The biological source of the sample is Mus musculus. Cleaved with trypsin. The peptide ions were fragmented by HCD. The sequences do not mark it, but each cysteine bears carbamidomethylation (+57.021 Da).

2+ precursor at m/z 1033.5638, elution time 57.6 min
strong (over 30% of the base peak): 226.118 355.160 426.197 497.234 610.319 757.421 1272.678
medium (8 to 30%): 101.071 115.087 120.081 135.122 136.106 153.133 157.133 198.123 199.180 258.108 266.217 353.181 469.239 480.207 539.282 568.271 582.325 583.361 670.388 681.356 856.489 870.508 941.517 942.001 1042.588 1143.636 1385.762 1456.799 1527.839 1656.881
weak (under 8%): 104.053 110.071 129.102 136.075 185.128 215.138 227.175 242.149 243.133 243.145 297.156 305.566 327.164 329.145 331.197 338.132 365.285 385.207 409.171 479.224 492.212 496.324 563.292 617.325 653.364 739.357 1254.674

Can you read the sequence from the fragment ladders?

Precursor: m/z 1033.5638; charge: 2+; neutral mass: 2065.113 Da.

y ladder (C-terminus first), start = water + proton (19.018):
y1 153.133: +134.115 = K(+6.02)
y2 266.217: +113.084 = L/I
y3 365.285: +99.068 = V
y4 496.324: +131.039 = M
y5 583.361: +87.037 = S
y6 670.388: +87.027 = S
y7 757.421: +87.033 = S
y8 870.508: +113.087 = L/I
y10 1042.588: +172.080 = possibly A + T (order not shown)
y11 1143.636: +101.048 = T
y12 1272.678: +129.042 = E
y13 1385.762: +113.084 = L/I
y14 1456.799: +71.037 = A
y15 1527.839: +71.040 = A
y16 1656.881: +129.042 = E
Subtract the last y ion from the whole peptide (MH+): 409.24 = a stretch of undetermined residues

Beginning at a proton (1.007), read the b ions from the N-terminus:
b2 185.128: +184.121 = possibly A + L/I (order not shown)
b ion 539.282: +354.154 = a stretch of undetermined residues
b ion 610.319: +71.037 = A
b ion 681.356: +71.037 = A

The complement of y 1656.881 lies 225.12 from b 185.128: possibly P + Q (order not shown)

These steps get as far as [gap 184.121][gap 225.12]EAALET[gap 172.080]LSSSMVLK[Label:13C(6)], leaving the gaps open. Each L may be isoleucine.

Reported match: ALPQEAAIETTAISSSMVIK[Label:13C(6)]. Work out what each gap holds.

184.121: AL, 184.121 by calculation
225.12: PQ, 225.111 by calculation
172.080: TA, 172.085 by calculation
Its calculated mass is 2065.107 Da, and the precursor gives 2065.113.

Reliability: 0.99
Peaks accounted for:
| m/z | ion |
|---|---|
| 226.118 | internal-PQ |
| 355.160 | internal-PQE |
| 426.197 | internal-PQEA |
| 1272.678 | y12 |
| 497.234 | internal-PQEAA |
| 757.421 | y7 |
| 610.319 | b6 |
| 1143.636 | y11 |
| 1385.762 | y13 |
| 1456.799 | y14 |
| 266.217 | y2 |
| 1042.588 | y10 |
| 870.508 | y8 |
| 153.133 | y1 |
| 681.356 | b7 |
| 582.325 | a6 |
| 198.123 | internal-PQ-28 |
| 135.122 | y1-18 |
| 1527.839 | y15 |
| 157.133 | a2 |
| 1656.881 | y16 |
| 101.071 | immonium Q |
| 670.388 | y6 |
| 136.106 | y1-17 |
| 583.361 | y5 |
| 258.108 | internal-QE |
| 539.282 | b5 |
| 329.145 | internal-QEA |
| 496.324 | y4 |
| 185.128 | b2 |
| 653.364 | y6-17 |
| 365.285 | y3 |
| 1254.674 | y12-18 |
| 104.053 | immonium M |
| 385.207 | internal-EAAI |
| 215.138 | internal-IE-28 |
| 243.133 | internal-IE |